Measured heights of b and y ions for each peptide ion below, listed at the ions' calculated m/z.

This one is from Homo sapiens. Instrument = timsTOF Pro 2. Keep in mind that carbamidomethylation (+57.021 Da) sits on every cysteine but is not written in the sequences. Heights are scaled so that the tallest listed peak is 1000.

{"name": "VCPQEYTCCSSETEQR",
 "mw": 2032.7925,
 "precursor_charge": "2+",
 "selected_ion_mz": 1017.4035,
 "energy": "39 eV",
 "mz": [485.218, 614.260, 749.342, 777.324, 836.374, 878.371, 1038.402, 1156.436, 1420.547, 1549.589],
 "i": [362, 725, 797, 522, 449, 1000, 753, 638, 362, 290],
 "assignment": ["b4+", "b5+", "y6+", "b6+", "y7+", "b7+", "b8+", "y9+", "y11+", "y12+"]}

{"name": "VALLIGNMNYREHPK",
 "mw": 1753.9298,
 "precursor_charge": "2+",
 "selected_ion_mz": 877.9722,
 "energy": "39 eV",
 "mz": [284.197, 397.281, 510.365, 1245.579, 1358.663, 1471.747],
 "i": [934, 1000, 758, 956, 253, 439],
 "assignment": ["b3+", "b4+", "b5+", "y10+", "y11+", "y12+"]}

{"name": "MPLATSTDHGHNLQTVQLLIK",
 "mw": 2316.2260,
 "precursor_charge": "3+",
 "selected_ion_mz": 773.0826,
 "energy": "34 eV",
 "mz": [342.185, 413.222, 506.232, 514.269, 574.761, 601.301, 614.424, 682.406, 688.325, 713.492, 750.936, 802.878, 808.449, 814.540, 817.376, 858.973, 902.489, 916.441, 942.598, 953.013, 954.435, 972.983, 988.532, 1029.526, 1045.074, 1086.068, 1093.600, 1148.515, 1169.725],
 "i": [961, 349, 853, 395, 442, 380, 426, 403, 628, 481, 837, 496, 496, 209, 341, 364, 395, 488, 357, 333, 287, 457, 209, 636, 1000, 326, 488, 333, 357],
 "assignment": ["b3+", "b4+", "b10++", "b5+", "b11++", "b6+", "y5+", "y12++", "b13++", "y6+", "y13++", "b15++", "y14++", "y7+", "b8+", "y15++", "y16++", "b17++", "y8+", "y17++", "b9+", "b18++", "y18++", "b19++", "y19++", "b20++", "y20++", "b11+", "y10+"]}

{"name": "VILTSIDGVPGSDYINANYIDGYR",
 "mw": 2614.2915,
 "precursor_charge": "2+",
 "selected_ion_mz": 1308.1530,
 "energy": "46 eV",
 "mz": [338.182, 427.292, 510.231, 623.315, 627.408, 742.435, 786.378, 799.456, 898.524, 900.421, 995.577, 1085.501, 1139.631, 1476.675],
 "i": [386, 353, 454, 260, 454, 1000, 193, 328, 496, 353, 286, 319, 395, 319],
 "assignment": ["y2+", "b4+", "y4+", "y5+", "b6+", "b7+", "y6+", "b8+", "b9+", "y7+", "b10+", "y9+", "b12+", "y12+"]}

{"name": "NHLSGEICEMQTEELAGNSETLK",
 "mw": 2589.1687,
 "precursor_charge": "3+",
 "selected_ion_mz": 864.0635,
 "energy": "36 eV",
 "mz": [374.695, 650.276, 748.384, 751.373, 819.421, 829.843, 840.393, 886.385, 920.409, 921.904, 932.505, 1007.436, 1165.997, 1222.539],
 "i": [611, 111, 1000, 244, 767, 922, 933, 822, 567, 411, 645, 256, 222, 767],
 "assignment": ["y7++", "b11++", "y7+", "b7+", "y8+", "b14++", "y15++", "b15++", "y16++", "b16++", "y9+", "b18++", "b21++", "b22++"]}

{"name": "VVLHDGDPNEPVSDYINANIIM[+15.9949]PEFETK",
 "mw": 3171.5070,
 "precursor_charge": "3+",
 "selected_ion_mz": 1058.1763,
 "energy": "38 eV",
 "mz": [654.829, 736.362, 750.367, 897.402, 968.458, 1010.486, 1025.479, 1049.014, 1082.021, 1123.570, 1212.081, 1272.622, 1362.621, 1422.693],
 "i": [522, 348, 725, 681, 812, 826, 565, 145, 1000, 565, 768, 725, 812, 362],
 "assignment": ["y11++", "b7+", "y6+", "y7+", "b18++", "y8+", "b19++", "y18++", "b20++", "y9+", "b22++", "b12+", "y24++", "y12+"]}

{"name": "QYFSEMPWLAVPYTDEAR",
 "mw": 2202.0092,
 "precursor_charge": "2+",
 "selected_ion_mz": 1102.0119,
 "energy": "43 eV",
 "mz": [375.199, 439.198, 591.273, 655.272, 786.313, 851.389, 883.365, 950.458, 1021.495, 1134.579, 1182.529, 1253.566, 1352.634, 1417.711],
 "i": [646, 586, 595, 86, 767, 1000, 422, 578, 440, 103, 267, 224, 103, 259],
 "assignment": ["y3+", "b3+", "y5+", "b5+", "b6+", "y7+", "b7+", "y8+", "y9+", "y10+", "b9+", "b10+", "b11+", "y12+"]}

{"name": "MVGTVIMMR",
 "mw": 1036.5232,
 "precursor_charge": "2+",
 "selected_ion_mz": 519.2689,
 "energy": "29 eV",
 "mz": [231.116, 288.138, 306.159, 437.200, 550.284, 601.338, 649.352, 750.400, 807.422, 906.490],
 "i": [292, 169, 235, 235, 568, 276, 358, 193, 1000, 424],
 "assignment": ["b2+", "b3+", "y2+", "y3+", "y4+", "b6+", "y5+", "y6+", "y7+", "y8+"]}